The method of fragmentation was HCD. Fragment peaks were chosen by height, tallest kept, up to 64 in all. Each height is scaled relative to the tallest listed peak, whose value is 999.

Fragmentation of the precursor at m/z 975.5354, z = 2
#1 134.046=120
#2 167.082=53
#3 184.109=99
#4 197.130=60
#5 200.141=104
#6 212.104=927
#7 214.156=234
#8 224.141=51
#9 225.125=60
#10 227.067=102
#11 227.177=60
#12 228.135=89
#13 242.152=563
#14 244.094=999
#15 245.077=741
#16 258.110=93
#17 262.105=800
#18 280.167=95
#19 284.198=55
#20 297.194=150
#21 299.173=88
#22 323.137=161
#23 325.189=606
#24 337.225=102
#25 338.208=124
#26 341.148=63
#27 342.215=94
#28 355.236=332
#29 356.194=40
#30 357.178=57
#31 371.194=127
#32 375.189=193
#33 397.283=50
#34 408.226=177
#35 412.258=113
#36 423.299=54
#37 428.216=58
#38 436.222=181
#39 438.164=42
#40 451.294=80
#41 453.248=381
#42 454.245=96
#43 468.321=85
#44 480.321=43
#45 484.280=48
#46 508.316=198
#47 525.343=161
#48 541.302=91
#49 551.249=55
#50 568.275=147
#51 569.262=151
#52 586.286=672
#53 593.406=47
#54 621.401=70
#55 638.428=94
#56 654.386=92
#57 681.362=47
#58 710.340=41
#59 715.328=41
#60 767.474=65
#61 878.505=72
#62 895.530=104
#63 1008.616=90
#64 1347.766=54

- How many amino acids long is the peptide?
  The peptide is 17 residues long.

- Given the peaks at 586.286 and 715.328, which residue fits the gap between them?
  The separation is 129.042, consistent with glutamate (E) at residue mass 129.043.

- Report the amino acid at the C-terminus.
  Aspartate [D].

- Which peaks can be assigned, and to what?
  134.046 is y1 +D, 262.105 is y2 +Q, 375.189 is y3 +I, 586.286 is y5 +PN, 715.328 is y6 +E, 242.152 is b2 +QI, 355.236 is b3 +L, 468.321 is b4 +L, 525.343 is b5 +G, 638.428 is b6 +I, 895.530 is b8 +QE, 1008.616 is b9 +L, 244.094 is y2-H2O, 245.077 is y2-NH3, 357.178 is y3-H2O, 568.275 is y5-H2O, 569.262 is y5-NH3, 224.141 is b2-H2O, 225.125 is b2-NH3, 337.225 is b3-H2O, 338.208 is b3-NH3, 451.294 is b4-NH3, 508.316 is b5-NH3, 621.401 is b6-NH3, 878.505 is b8-NH3, 1347.766 is b12-NH3, 214.156 is a2, 184.109 is PN-CO internal, 200.141 is LN-CO internal, 212.104 is PN internal, 227.177 is IL internal, 228.135 is LN internal, 258.110 is QE internal, 284.198 is LLG internal, 299.173 is GIQ internal, 323.137 is NEP-H2O internal, 325.189 is PNI internal, 341.148 is NEP internal, 356.194 is NIQ internal, 371.194 is IQE internal, 397.283 is ILLG internal, 412.258 is LGIQ internal, 428.216 is GIQE internal, 453.248 is PNIQ internal, 484.280 is IQEL internal

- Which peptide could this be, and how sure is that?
  QILLGIQELLNEPNIQD
How sure: confident, 99%

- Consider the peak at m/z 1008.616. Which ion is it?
  The annotation at m/z 1008.616 is b9, which stands for the first 9 residues (QILLGIQEL), charge 1+.